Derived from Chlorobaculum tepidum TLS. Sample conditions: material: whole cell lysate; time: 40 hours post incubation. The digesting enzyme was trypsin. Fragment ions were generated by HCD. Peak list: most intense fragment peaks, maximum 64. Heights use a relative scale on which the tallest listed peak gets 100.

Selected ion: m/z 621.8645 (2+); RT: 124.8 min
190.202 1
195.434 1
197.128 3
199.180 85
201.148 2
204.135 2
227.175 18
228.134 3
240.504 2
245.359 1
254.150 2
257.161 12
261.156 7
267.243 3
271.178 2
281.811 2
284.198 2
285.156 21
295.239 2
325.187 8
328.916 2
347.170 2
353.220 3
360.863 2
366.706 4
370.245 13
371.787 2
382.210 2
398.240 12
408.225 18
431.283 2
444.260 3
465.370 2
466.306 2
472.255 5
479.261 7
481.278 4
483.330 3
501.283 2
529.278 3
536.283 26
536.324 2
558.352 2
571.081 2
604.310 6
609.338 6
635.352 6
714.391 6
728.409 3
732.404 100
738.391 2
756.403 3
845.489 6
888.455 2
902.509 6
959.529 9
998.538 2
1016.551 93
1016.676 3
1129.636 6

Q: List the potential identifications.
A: {"IIGGGLPVGAFGGK": "near certain"}

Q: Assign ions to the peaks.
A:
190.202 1 ?
195.434 1 ?
197.128 3 int(PV)
199.180 85 a2
201.148 2 ?
204.135 2 y2
227.175 18 b2
228.134 3 int(IGG)
240.504 2 ?
245.359 1 ?
254.150 2 int(PVG)
257.161 12 ?
261.156 7 y3
267.243 3 ?
271.178 2 ?
281.811 2 ?
284.198 2 b3
285.156 21 int(IGGG)
295.239 2 ?
325.187 8 int(GGLP)
328.916 2 ?
347.170 2 ?
353.220 3 ?
360.863 2 ?
366.706 4 y8²⁺
370.245 13 a5
371.787 2 ?
382.210 2 ?
398.240 12 b5
408.225 18 y4
431.283 2 ?
444.260 3 ?
465.370 2 ?
466.306 2 ?
472.255 5 int(PVGAF)
479.261 7 y5
481.278 4 ?
483.330 3 ?
501.283 2 ?
529.278 3 int(PVGAFG)
536.283 26 y6
536.324 2 ?
558.352 2 ?
571.081 2 ?
604.310 6 ?
609.338 6 ?
635.352 6 y7
714.391 6 ?
728.409 3 ?
732.404 100 y8
738.391 2 ?
756.403 3 ?
845.489 6 y9
888.455 2 ?
902.509 6 y10
959.529 9 y11
998.538 2 ?
1016.551 93 y12
1016.676 3 ?
1129.636 6 y13

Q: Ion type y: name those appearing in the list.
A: y2, y3, y4, y5, y6, y7, y8, y9, y10, y11, y12 and y13.

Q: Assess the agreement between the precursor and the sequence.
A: The calculated m/z is 621.8639, so the error is +1.0 ppm.